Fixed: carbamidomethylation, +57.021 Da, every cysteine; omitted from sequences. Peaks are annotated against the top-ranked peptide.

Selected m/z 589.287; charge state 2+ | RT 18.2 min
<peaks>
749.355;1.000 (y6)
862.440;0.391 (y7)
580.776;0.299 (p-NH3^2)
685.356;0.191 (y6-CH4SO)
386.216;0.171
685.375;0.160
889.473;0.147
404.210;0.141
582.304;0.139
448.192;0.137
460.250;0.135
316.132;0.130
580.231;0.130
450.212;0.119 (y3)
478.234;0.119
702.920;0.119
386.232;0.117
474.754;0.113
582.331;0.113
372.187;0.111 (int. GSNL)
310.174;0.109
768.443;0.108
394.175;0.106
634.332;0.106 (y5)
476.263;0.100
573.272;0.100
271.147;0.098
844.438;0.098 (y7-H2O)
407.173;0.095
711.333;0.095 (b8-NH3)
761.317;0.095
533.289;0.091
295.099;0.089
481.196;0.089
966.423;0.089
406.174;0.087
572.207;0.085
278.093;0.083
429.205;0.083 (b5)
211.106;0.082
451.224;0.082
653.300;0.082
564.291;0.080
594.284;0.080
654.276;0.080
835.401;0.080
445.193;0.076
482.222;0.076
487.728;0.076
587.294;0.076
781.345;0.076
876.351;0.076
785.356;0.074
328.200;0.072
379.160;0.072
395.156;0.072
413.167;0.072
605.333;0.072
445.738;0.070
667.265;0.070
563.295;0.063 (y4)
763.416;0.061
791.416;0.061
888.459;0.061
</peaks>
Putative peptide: GGSNLDAIM[Oxidation]QR
Assignment confidence: almost certain
Formula: C46H80N16O18S | Protein's organism: Brucella abortus | Observed mass: 1176.559 Da | Order not fixed by the main ion series: G1-N4, M9-R11

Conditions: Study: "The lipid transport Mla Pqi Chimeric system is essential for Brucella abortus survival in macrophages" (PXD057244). Sample organism: Brucella abortus. Experimental condition: material: cell lysate; extract: Strep-tag affinity pull-down of MpcA (MagStrep XT beads). Enzyme used for proteolysis: trypsin. Instrument: timsTOF Pro.